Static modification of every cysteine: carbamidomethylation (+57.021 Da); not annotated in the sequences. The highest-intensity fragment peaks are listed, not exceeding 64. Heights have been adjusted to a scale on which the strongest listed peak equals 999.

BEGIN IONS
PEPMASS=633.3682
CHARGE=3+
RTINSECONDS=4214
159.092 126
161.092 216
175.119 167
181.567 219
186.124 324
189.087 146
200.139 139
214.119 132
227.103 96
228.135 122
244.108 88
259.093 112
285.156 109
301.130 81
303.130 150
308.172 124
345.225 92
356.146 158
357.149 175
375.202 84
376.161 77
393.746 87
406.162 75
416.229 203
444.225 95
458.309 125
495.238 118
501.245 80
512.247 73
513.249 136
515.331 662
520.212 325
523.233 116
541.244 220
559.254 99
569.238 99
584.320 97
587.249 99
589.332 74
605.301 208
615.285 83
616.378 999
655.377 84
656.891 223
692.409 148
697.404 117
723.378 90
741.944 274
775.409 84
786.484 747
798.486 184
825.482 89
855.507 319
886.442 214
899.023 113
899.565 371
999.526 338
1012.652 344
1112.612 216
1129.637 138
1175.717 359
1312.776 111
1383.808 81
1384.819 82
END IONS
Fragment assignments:
* 175.119 = y1
* 345.225 = y2
* 458.309 = y3
* 515.331 = y4
* 616.378 = y5
* 786.484 = y6
* 393.746 = y6++
* 899.565 = y7
* 1012.652 = y8
* 1175.717 = y9
* 1312.776 = y10
* 656.891 = y10++
* 1383.808 = y11
* 692.409 = y11++
* 741.944 = y12++
* 798.486 = y13++
* 855.507 = y14++
* 899.023 = y15++
* 189.087 = b2
* 303.130 = b3
* 723.378 = b7
* 886.442 = b8
* 999.526 = b9
* 1112.612 = b10
* 161.092 = a2
* 200.139 = internal NI-CO
* 228.135 = internal NI
* 301.130 = internal HY
* 308.172 = internal VAH
* 1384.819 = y11 iso1
Top hit: TSNIVAHYLIK[+42.0106]TGIK[+42.0106]R
Confidence: good, 90%
Alternative assignments: none in contention
Mods: acetylation on K11 and acetylation on K15; Formula: C86H144N24O24; Error: +2.2 ppm; Protein match: L-2-aminoadipate reductase (LYS2, P07702); Organism: Saccharomyces cerevisiae; Precursor neutral mass: 1897.083 Da; Residues whose order the peaks leave open: none

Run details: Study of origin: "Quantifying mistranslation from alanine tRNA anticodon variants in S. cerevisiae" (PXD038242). Derived from Saccharomyces cerevisiae. Sample conditions: material: cells; medium: medium lacking leucine and uracil. The enzyme used for digestion was trypsin. Precursors were fragmented using HCD; instrument: Orbitrap Eclipse.